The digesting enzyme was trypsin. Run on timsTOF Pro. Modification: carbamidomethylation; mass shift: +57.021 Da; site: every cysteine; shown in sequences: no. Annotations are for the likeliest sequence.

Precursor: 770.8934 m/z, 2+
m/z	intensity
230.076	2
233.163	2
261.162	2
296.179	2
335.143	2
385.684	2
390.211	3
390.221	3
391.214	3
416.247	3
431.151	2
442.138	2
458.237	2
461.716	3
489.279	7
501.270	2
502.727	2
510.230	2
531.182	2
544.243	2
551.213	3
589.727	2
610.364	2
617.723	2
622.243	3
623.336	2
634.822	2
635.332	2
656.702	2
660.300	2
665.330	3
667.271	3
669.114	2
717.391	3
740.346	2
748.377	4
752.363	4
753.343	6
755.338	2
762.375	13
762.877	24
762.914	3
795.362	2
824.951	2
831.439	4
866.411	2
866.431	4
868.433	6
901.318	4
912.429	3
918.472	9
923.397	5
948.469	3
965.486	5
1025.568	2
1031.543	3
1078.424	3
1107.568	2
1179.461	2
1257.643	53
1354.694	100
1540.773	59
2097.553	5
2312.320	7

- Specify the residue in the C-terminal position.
  K, lysine.

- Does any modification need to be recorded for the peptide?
  No, nothing to report.

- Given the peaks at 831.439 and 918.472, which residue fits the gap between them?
  A residue mass of 87.032, that of serine (S), matches the observed gap of 87.033.

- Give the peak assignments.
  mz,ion
230.076,int ND
390.211,y3
489.279,y4
510.230,b4
717.391,y6
762.375,precursor-NH3^2
762.877,precursor-NH3^2 iso1
831.439,y7
918.472,y8
1031.543,y9
1257.643,y11
1354.694,y12
1540.773,precursor

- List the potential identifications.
  1. WPPELSNDIVWGK, probability 99%

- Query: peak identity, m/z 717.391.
  The peak at m/z 717.391 is assigned to y6, which represents the last 6 residues (DIVWGK), charge 1+.

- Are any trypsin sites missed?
  Zero.

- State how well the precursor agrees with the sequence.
  Error 0.0 ppm vs. calculated m/z 770.8934.